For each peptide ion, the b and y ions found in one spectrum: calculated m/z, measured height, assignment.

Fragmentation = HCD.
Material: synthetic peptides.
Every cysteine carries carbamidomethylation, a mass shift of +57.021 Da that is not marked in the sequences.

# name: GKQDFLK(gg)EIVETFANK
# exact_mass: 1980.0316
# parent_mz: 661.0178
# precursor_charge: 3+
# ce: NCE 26
[808.4199, 1000] y7
[709.3515, 660] y6
[587.3168, 530] b9^2+
[530.7747, 320] b8^2+
[689.3617, 320] b6
[636.8510, 300] b10^2+
[580.3090, 290] y5
[921.5040, 250] y8
[1050.5466, 250] y9
[646.8459, 190] y10^2+
[466.2534, 180] b7^2+
[1060.5422, 150] b8
[576.2776, 140] b5
[701.3723, 140] b11^2+
[186.1237, 130] b2
[898.4649, 110] y14^2+
[479.2613, 90] y4
[429.2092, 80] b4
[931.4996, 80] b7
[261.1557, 70] y2
[751.8961, 70] b12^2+
[332.1928, 60] y3
[703.3879, 60] y11^2+
[1173.6262, 60] b9
[404.7136, 50] y7^2+
[776.9221, 50] y12^2+
[834.4356, 50] y13^2+
[147.1128, 40] y1
[860.9489, 40] b14^2+
[314.1823, 30] b3
[461.2556, 30] y8^2+
[825.4303, 30] b13^2+
[917.9703, 30] b15^2+
[525.7769, 20] y9^2+
[1272.6947, 20] b10
END

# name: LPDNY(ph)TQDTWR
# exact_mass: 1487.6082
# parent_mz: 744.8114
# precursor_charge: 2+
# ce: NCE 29
[688.2693, 1000] y10^2+
[1278.4786, 160] y9
[462.2459, 100] y3
[806.3792, 100] y6
[1163.4518, 100] y8
[175.1190, 70] y1
[705.3315, 70] y5
[1027.3768, 60] b8
[1049.4088, 60] y7
[577.2729, 50] y4
[1375.5315, 30] y10
[211.1441, 20] b2
[326.1711, 20] b3
[361.1983, 20] y2
[440.2140, 20] b4
[683.2437, 20] b5
END

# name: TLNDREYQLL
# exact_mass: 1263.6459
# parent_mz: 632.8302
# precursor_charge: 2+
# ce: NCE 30
[1020.4745, 1000] b8
[1050.5215, 390] y8
[892.4159, 360] b7
[245.1860, 300] y2
[215.1390, 230] b2
[510.7409, 170] b8^2+
[1133.5586, 130] b9
[132.1019, 110] y1
[729.3526, 110] b6
[567.2829, 70] b9^2+
[446.7116, 60] b7^2+
[936.4785, 50] y7
[600.3100, 40] b5
[821.4516, 30] y6
[373.2445, 20] y3
[329.1819, 10] b3
[365.1799, 10] b6^2+
END

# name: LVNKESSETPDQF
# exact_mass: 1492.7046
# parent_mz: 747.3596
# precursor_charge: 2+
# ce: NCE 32
[506.2245, 1000] y4
[988.4946, 420] b9
[294.1448, 380] y2
[213.1598, 320] b2
[607.2722, 270] y5
[584.3402, 230] b5
[887.4469, 200] b8
[166.0863, 160] y1
[671.3723, 160] b6
[327.2027, 130] b3
[1200.5742, 130] b11
[455.2976, 120] b4
[1281.5593, 110] y11
[409.1718, 100] y3
[494.7509, 40] b9^2+
[1167.5165, 40] y10
[600.7908, 30] b11^2+
[444.2271, 20] b8^2+
[664.8201, 20] b12^2+
[1328.6328, 10] b12
END

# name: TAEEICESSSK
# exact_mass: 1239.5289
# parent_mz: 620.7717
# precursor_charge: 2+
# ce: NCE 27
[173.0921, 1000] b2
[697.2821, 930] y6
[1068.4514, 730] y9
[810.3662, 570] y7
[939.4088, 520] y8
[431.1772, 370] b4
[302.1347, 340] b3
[408.2089, 240] y4
[537.2515, 240] y5
[534.7293, 160] y9^2+
[405.6867, 140] y7^2+
[321.1768, 120] y3
[544.2613, 100] b5
[570.2479, 70] y10^2+
[234.1448, 60] y2
[349.1447, 60] y6^2+
[1139.4885, 60] y10
[147.1128, 40] y1
[470.2080, 20] y8^2+
[704.2920, 10] b6
[833.3345, 10] b7
END

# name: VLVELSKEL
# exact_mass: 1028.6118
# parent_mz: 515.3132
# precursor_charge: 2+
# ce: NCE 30
[213.1598, 1000] b2
[817.4666, 650] y7
[718.3981, 400] y6
[132.1019, 320] y1
[589.3555, 320] y5
[476.2715, 250] y4
[389.2395, 180] y3
[312.2282, 100] b3
[409.2369, 90] y7^2+
[930.5506, 90] y8
[441.2708, 80] b4
[898.5244, 80] b8
[641.3868, 40] b6
[261.1445, 20] y2
[769.4818, 20] b7
[465.7790, 10] y8^2+
END

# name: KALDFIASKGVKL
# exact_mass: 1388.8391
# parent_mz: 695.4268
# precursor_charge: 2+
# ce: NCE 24
[629.8795, 1000] b12^2+
[260.1969, 300] y2
[1130.6569, 250] b11
[428.2504, 240] b4
[962.6033, 200] y9
[631.3793, 190] y12^2+
[702.4509, 190] y7
[688.4028, 150] b6
[815.5349, 130] y8
[595.8608, 120] y11^2+
[1077.6302, 120] y10
[416.2867, 110] y4
[1190.7144, 100] y11
[1261.7515, 100] y12
[313.2234, 90] b3
[575.3188, 90] b5
[565.8320, 70] b11^2+
[759.4399, 70] b7
[974.5670, 70] b9
[200.1394, 50] b2
[544.3817, 40] y5
[846.4720, 30] b8
[1031.5884, 30] b10
[516.2979, 20] b10^2+
[132.1019, 10] y1
END

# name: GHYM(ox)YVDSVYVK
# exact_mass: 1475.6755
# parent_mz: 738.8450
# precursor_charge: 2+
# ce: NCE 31
[195.0876, 1000] b2
[358.1510, 360] b3
[147.1128, 320] y1
[1282.6024, 260] y10
[409.2445, 240] y3
[972.5037, 200] y8
[1119.5391, 190] y9
[246.1812, 160] y2
[595.3450, 150] y5
[505.1864, 130] b4
[969.3771, 120] b8
[1068.4456, 120] b9
[1231.5088, 110] b10
[767.3181, 80] b6
[809.4404, 70] y7
[668.2497, 60] b5
[441.6762, 40] b7^2+
[882.3451, 40] b7
END

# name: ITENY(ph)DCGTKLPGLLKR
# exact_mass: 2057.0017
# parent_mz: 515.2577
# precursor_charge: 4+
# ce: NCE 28
[683.4563, 1000] y6
[648.9798, 870] y16^3+
[857.9210, 730] y14^2+
[342.2318, 590] y6^2+
[572.2831, 350] y14^3+
[621.8712, 320] y11^2+
[215.1390, 280] b2
[679.3846, 260] y12^2+
[615.2972, 250] y15^3+
[800.8995, 250] y13^2+
[414.9165, 180] y11^3+
[541.8558, 150] y10^2+
[796.5403, 140] y7
[586.4035, 120] y5
[398.7738, 110] y7^2+
[175.1190, 90] y1
[416.2980, 90] y3
[534.2687, 90] y13^3+
[303.2139, 50] y2
[462.8213, 40] y8^2+
[513.3452, 40] y9^2+
[922.4423, 40] y15^2+
[208.6526, 20] y3^2+
END

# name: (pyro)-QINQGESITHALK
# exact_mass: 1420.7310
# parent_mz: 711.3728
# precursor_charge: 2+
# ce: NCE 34
[339.1663, 1000] b3
[955.5208, 930] y9
[569.3406, 680] y5
[769.4567, 640] y7
[468.2929, 530] y4
[331.2340, 480] y3
[147.1128, 460] y1
[225.1234, 370] b2
[524.2463, 350] b5
[260.1969, 320] y2
[467.2249, 320] b4
[898.4993, 250] y8
[682.4246, 220] y6
[1162.5487, 80] b11
[599.3148, 70] y11^2+
[653.2889, 70] b6
[1083.5793, 60] y10
[478.2640, 50] y9^2+
[542.2933, 40] y10^2+
[1091.5116, 40] b10
[1275.6328, 40] b12
[385.2320, 30] y7^2+
[740.3210, 20] b7
[954.4527, 20] b9
[1197.6222, 20] y11
[449.7533, 10] y8^2+
[853.4050, 10] b8
END

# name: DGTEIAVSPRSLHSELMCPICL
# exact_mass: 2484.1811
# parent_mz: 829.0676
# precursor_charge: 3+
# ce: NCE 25
[292.1326, 1000] y2
[1097.5352, 710] b20^2+
[992.4668, 680] b18^2+
[912.4515, 200] b17^2+
[502.2694, 180] y4
[846.9312, 130] b16^2+
[1042.0284, 130] y18^2+
[985.4865, 100] y17^2+
[1040.9932, 100] b19^2+
[132.1019, 80] y1
[403.1460, 70] b4
[516.2300, 70] b5
[587.2672, 70] b6
[686.3356, 70] b7
[790.3892, 70] b15^2+
[900.4337, 70] y15^2+
[949.9679, 70] y16^2+
[1177.5505, 50] b21^2+
[662.3000, 40] y5
[906.4246, 30] y7
[1106.5498, 30] y19^2+
END